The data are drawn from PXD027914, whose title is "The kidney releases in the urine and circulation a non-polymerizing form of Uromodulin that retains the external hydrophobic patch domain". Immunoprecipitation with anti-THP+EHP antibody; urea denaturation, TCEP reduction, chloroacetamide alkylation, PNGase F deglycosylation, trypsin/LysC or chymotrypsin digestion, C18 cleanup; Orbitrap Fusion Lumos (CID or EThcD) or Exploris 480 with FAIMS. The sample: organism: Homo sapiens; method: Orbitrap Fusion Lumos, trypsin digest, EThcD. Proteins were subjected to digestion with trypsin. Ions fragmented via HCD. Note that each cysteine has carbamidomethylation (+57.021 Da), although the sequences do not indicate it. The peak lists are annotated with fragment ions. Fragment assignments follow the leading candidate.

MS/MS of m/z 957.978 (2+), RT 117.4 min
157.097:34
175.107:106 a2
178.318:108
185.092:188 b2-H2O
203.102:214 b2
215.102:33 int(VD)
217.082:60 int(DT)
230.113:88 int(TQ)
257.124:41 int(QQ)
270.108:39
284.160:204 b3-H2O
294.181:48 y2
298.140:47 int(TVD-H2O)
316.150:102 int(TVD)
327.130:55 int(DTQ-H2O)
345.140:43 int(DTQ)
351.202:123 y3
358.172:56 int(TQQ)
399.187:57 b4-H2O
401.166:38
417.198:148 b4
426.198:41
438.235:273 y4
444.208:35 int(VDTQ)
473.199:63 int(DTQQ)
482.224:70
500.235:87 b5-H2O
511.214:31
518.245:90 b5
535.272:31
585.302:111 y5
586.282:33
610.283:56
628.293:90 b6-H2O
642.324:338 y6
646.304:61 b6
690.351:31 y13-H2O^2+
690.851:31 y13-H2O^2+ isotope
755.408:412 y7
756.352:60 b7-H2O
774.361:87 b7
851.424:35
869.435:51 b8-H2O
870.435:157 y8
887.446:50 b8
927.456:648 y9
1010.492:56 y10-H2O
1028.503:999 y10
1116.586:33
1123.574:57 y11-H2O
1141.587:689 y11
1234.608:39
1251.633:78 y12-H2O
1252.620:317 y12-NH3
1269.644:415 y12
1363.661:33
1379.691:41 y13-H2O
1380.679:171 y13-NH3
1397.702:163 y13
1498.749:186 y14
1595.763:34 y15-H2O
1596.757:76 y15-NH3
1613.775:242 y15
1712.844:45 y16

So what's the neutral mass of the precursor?
The expression (m/z − 1.00728) × 2 evaluates to 1913.941 Da.

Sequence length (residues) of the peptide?
It contains 18 residues.

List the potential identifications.
TTVDTQQLTGDLGFSGFK
Est. probability: 0.99